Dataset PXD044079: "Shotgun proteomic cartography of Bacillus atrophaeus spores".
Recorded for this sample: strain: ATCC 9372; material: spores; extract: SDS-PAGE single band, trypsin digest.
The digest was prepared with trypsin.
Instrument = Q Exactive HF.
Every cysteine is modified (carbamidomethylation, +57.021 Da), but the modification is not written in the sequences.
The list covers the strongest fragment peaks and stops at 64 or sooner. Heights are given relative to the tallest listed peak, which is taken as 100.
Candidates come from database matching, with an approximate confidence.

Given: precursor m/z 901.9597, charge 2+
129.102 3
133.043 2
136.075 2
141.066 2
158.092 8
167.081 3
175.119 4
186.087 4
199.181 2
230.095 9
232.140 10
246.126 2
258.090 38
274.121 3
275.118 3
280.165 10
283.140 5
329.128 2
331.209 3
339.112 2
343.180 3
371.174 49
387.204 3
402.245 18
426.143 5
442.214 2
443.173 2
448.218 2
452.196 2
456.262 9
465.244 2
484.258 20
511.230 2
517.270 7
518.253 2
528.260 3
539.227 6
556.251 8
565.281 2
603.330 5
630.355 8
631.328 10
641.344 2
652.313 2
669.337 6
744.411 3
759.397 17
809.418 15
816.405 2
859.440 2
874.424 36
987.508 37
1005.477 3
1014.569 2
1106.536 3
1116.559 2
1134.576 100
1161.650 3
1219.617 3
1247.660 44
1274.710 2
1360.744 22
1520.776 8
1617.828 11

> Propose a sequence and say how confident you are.
NAPCLIFIDEIDAVGR
Reliability: very high, 99%

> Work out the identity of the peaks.
133.04 (Imm-C(cam)), 158.09 (a2), 175.12 (y1), 186.09 (b2), 230.10 (PC-28 internal), 232.14 (y2), 246.13 (CL-28 internal), 258.09 (PC internal), 274.12 (CL internal), 283.14 (b3), 329.13 (APC internal), 331.21 (y3), 371.17 (PCL internal), 387.20 (CLI internal), 402.25 (y4), 426.14 (b4-17), 442.21 (APCL internal), 443.17 (b4), 484.26 (PCLI internal), 517.27 (y5), 528.26 (a5), 539.23 (b5-17), 556.25 (b5), 630.36 (y6), 631.33 (PCLIF internal), 641.34 (a6), 652.31 (b6-17), 669.34 (b6), 744.41 (PCLIFI internal), 759.40 (y7), 809.42 (y14(2+)), 816.41 (b7), 874.42 (y8), 987.51 (y9), 1116.56 (y10-18), 1134.58 (y10), 1247.66 (y11), 1360.74 (y12), 1520.78 (y13), 1617.83 (y14)

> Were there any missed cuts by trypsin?
The peptide contains none.

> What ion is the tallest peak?
The peak at m/z 1134.576 comes from y10, that is, the last 10 residues (FIDEIDAVGR), charge 1+.

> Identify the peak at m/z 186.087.
Identity of m/z 186.087: b2 - the first 2 residues (NA), charge 1+.